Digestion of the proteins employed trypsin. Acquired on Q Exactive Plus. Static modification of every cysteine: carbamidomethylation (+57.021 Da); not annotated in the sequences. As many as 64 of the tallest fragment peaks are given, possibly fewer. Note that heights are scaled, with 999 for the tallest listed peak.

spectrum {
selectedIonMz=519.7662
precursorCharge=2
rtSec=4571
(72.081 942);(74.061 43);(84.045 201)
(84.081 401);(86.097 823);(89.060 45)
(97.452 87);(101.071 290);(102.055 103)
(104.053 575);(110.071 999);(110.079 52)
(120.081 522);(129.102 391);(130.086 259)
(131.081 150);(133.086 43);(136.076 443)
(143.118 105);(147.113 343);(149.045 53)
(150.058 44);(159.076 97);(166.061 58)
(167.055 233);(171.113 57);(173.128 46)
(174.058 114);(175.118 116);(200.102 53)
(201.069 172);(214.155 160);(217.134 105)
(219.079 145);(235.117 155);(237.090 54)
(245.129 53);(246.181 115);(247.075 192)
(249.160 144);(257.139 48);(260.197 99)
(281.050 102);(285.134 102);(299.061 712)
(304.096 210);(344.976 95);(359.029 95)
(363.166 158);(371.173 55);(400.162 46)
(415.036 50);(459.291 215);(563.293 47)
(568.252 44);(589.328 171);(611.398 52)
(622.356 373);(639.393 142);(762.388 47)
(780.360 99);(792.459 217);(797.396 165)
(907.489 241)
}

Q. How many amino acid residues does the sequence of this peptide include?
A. Length: 9 residues.

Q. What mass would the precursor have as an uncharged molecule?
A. 1037.518 Da = 2 × (m/z − 1.00728).

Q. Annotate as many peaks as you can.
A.
ion	m/z
y(1) +K	147.113
y(2) +I	260.197
y(4) +AQ	459.291
y(5) +Y	622.356
y(7) +GL	792.459
y(8) +D	907.489
b(2) +MD	247.075
b(3) +G	304.096
y(1)-H2O	129.102
y(1)-NH3	130.086
a(2)	219.079
int YAQ	363.166
imm(Q-NH3)	84.045
imm(K-NH3)	84.081
imm(L/I)	86.097
imm(Q)	101.071
imm(M)	104.053
imm(Y)	136.076

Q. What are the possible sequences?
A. MDGLYAQIK (99%)